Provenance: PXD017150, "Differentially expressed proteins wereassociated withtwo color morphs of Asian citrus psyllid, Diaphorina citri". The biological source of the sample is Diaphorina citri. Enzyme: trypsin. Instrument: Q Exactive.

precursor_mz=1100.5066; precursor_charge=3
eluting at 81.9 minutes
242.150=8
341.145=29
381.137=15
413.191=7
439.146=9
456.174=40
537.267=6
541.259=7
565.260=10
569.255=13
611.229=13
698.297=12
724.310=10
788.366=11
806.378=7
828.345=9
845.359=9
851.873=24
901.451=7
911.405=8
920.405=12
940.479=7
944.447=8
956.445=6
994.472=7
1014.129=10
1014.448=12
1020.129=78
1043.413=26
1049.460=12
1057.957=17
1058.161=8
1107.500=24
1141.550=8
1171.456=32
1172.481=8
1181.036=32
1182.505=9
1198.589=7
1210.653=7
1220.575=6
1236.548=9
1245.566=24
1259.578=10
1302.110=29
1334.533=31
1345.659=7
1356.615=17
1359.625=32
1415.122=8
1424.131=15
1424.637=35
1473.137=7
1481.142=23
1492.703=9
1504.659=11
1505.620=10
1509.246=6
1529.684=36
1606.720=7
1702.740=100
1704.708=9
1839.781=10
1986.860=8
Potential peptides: {"AGLPNEDLEFVQFHPTGIYGAGC[Methylthio]LITEGC[Methylthio]R": "99%"}
PTMs: methylthio (MMTS) blocking on C23 and methylthio (MMTS) blocking on C29
Precursor error: +1.8 ppm
Explained intensity: 76%
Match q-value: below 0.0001
From protein: Succinate dehydrogenase [ubiquinone] flavoprotein subunit, mitochondrial (LOC103524445, A0A3Q0IHL7)
Location: 280-309
Species: Diaphorina citri
Precursor neutral mass: 3298.498 Da
Residues the ladder does not order: A1-L3, P15-T16, G17-I18, G20-A21, G22-L24, T26-E27, G28-R30
Matched peaks: 381.137: y3, 611.229: y5, 724.310: y6, 1043.413: y9, 1171.456: y11, 1334.533: y12, 1504.659: y14, 1702.740: y16, 851.873: y16 2+, 1839.781: y17, 920.405: y17 2+, 1986.860: y18, 1057.957: y19 2+, 1107.500: y20 2+, 1181.036: y21 2+, 1245.566: y22 2+, 1302.110: y23 2+, 1359.625: y24 2+, 1424.131: y25 2+, 1481.142: y26 2+, 1529.684: y27 2+, 1020.129: y27 3+, 242.150: b3, 911.405: y17-H2O 2+, 1049.460: y19-NH3 2+, 1236.548: y22-H2O 2+, 1415.122: y25-H2O 2+, 565.260: b6-NH3, 341.145: internal-PNE, 413.191: internal-QFH, 456.174: internal-PNED, 569.255: internal-PNEDL, 698.297: internal-PNEDLE, 1424.637: y25 2+ 13C